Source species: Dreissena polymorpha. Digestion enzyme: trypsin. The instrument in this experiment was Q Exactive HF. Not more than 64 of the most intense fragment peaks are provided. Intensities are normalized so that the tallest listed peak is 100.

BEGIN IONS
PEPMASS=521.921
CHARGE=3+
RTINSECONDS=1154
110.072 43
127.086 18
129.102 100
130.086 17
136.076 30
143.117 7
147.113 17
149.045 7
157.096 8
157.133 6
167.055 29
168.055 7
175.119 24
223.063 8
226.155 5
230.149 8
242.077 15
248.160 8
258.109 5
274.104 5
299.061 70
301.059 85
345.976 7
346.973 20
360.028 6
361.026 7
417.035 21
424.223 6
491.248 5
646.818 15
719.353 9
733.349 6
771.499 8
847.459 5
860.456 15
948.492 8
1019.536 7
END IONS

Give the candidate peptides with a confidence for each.
- VGDSGEATKVEENTK, probability 99%

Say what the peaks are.
y(1) 147.113
y(2) 248.160
y(4) 491.248
y(6) 719.353
y(7) 847.459
y(7) 2+ 424.223
y(8) 948.492
y(9) 1019.536
y(12) 2+ 646.818
b(2) 157.096
y(1)-NH3 130.086
y(2)-H2O 230.149
a(2) 129.102
int(GEA) 258.109
int(SGE) 274.104

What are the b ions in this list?
b2.

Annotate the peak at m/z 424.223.
The peak at m/z 424.223 belongs to y(7) 2+, i.e. the last 7 residues (KVEENTK), charge 2+.

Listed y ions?
y1, y2, y4, y6, y7, y8, y9 and y12.